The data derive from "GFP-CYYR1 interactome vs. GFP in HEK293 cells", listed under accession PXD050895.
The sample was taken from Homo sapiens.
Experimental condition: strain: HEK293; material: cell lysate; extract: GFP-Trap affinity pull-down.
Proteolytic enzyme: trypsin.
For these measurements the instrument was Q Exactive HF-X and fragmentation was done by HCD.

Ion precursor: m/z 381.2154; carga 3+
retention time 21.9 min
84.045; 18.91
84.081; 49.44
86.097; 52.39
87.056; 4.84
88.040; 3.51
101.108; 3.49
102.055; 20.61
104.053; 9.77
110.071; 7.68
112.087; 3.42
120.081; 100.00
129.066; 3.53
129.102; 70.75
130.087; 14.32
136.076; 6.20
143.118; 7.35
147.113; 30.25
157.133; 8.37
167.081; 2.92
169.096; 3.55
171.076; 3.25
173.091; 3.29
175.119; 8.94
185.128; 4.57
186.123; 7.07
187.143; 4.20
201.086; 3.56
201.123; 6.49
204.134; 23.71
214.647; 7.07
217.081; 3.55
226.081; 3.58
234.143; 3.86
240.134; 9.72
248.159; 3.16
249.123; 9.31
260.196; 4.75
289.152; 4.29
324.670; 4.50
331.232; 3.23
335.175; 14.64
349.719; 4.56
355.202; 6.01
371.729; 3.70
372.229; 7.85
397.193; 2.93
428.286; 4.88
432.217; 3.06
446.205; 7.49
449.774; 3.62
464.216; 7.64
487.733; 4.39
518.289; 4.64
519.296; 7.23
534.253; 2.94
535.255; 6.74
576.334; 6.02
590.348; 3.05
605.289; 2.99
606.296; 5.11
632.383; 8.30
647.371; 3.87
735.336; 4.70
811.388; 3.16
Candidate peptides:
  ENTVRNPALK	near certain
Modifications: none
Elemental formula: C48H84N16O16
Bond coverage: 6 of 9
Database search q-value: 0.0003
Species: Homo sapiens
Measured neutral mass: 1140.624 Da
Peak annotations: 84.045 = E-H2O immonium, 84.081 = K-NH3 immonium, 86.097 = L/I immonium, 87.056 = N immonium, 101.108 = K immonium, 102.055 = a1, 112.087 = R-NH3 immonium, 129.102 = y1-H2O, 130.087 = y1-NH3, 147.113 = y1, 214.647 = y4 2+, 226.081 = b2-H2O, 260.196 = y2, 331.232 = y3, 349.719 = y6 2+, 428.286 = y4, 449.774 = y8 2+
Probable co-eluting peptide: FEKEAAEMGK, 3+, precursor 380.52. Ions: 204.134 = y2, 335.175 = y3, 464.216 = y4, 534.253 = b4, 535.255 = y5, 605.289 = b5, 735.336 = y7